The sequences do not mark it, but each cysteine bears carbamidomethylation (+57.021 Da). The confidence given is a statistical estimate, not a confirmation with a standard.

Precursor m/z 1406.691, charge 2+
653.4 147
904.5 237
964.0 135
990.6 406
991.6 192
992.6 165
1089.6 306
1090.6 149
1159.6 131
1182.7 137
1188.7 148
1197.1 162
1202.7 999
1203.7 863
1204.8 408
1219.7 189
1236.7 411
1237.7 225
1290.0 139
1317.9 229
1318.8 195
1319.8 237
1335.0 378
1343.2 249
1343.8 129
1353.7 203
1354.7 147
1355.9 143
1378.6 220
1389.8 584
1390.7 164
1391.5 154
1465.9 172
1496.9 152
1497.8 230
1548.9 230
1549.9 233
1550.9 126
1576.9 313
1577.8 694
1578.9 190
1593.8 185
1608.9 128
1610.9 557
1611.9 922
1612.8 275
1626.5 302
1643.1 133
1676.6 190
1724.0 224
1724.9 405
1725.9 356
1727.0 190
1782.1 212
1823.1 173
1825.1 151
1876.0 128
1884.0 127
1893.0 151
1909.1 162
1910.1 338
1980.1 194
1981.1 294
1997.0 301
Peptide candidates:
#1 AGPYGQLFRPDNFIFGQSGAGNNWAK, fairly high, 90%
Elemental formula: C129H182N36O36
Cleavages seen: 7 of 25
Measured neutral mass: 2811.367 Da
Residues the ladder does not order: A1-R9, F13-I14, G16-Q17, S18-K26
Fragment ions:
653.4 147 ?
904.5 237 y9
964.0 135 ?
990.6 406 b9
991.6 192 b9+i
992.6 165 ?
1089.6 306 y11
1090.6 149 y11+i
1159.6 131 ?
1182.7 137 ?
1188.7 148 ?
1197.1 162 ?
1202.7 999 b11
1203.7 863 b11+i
1204.8 408 ?
1219.7 189 y12-NH3
1236.7 411 y12
1237.7 225 y12+i
1290.0 139 ?
1317.9 229 ?
1318.8 195 ?
1319.8 237 ?
1335.0 378 ?
1343.2 249 ?
1343.8 129 ?
1353.7 203 ?
1354.7 147 ?
1355.9 143 ?
1378.6 220 ?
1389.8 584 ?
1390.7 164 ?
1391.5 154 ?
1465.9 172 ?
1496.9 152 y14
1497.8 230 ?
1548.9 230 ?
1549.9 233 ?
1550.9 126 ?
1576.9 313 b14
1577.8 694 ?
1578.9 190 ?
1593.8 185 y15-NH3
1608.9 128 ?
1610.9 557 y15
1611.9 922 ?
1612.8 275 ?
1626.5 302 ?
1643.1 133 ?
1676.6 190 ?
1724.0 224 b15
1724.9 405 ?
1725.9 356 y16
1727.0 190 y16+i
1782.1 212 ?
1823.1 173 y17
1825.1 151 ?
1876.0 128 ?
1884.0 127 ?
1893.0 151 ?
1909.1 162 b17
1910.1 338 ?
1980.1 194 ?
1981.1 294 ?
1997.0 301 ?

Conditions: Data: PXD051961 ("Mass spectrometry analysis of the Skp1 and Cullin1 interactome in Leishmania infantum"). Source species: Leishmania infantum. The sample: material: promastigote cells; genotype: parental Cas9 T7 (untagged control); treatment: anti-myc pull-down, no bait (control); extract: anti-myc immunoprecipitate, on-bead tryptic digest. Peptides were produced with trypsin as the protease. Measured on LTQ Orbitrap Velos (CID). Expect fragment mass errors of up to 0.5 m/z.